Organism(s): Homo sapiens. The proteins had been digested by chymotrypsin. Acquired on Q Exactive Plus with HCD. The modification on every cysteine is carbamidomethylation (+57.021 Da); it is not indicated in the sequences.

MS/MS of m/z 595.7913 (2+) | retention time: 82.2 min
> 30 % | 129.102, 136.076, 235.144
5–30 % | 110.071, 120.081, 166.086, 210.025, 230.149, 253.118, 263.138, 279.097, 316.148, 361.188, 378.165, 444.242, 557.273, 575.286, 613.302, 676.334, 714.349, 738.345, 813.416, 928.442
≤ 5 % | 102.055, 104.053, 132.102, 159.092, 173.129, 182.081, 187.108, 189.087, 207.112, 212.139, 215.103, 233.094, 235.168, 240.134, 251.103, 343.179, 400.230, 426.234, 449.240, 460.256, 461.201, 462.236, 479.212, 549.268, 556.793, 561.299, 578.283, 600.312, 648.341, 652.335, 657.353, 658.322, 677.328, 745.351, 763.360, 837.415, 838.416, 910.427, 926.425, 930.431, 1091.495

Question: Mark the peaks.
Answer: 166.086 [y(1)] | 253.118 [y(2)] | 613.302 [y(5)] | 714.349 [y(6)] | 813.416 [y(7)] | 928.442 [y(8)] | 263.138 [b(2)] | 378.165 [b(3)] | 578.283 [b(5)] | 837.415 [b(7)] | 910.427 [y(8)-H2O] | 235.144 [a(2)] | 187.108 [int DV-CO] | 189.087 [int TS] | 212.139 [int TK-H2O] | 215.103 [int DV] | 230.149 [int TK] | 233.094 [int MT] | 251.103 [int YD-CO] | 279.097 [int YD] | 316.148 [int DVT] | 343.179 [int TKM-H2O] | 361.188 [int TKM] | 444.242 [int DVTK] | 460.256 [int VTKM] | 462.236 [int TKMT] | 479.212 [int YDVT] | 104.053 [immonium M] | 120.081 [immonium F] | 136.076 [immonium Y]

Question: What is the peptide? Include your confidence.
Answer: VYDVTKMTSF
ID confidence: 99%
Other possibilities: none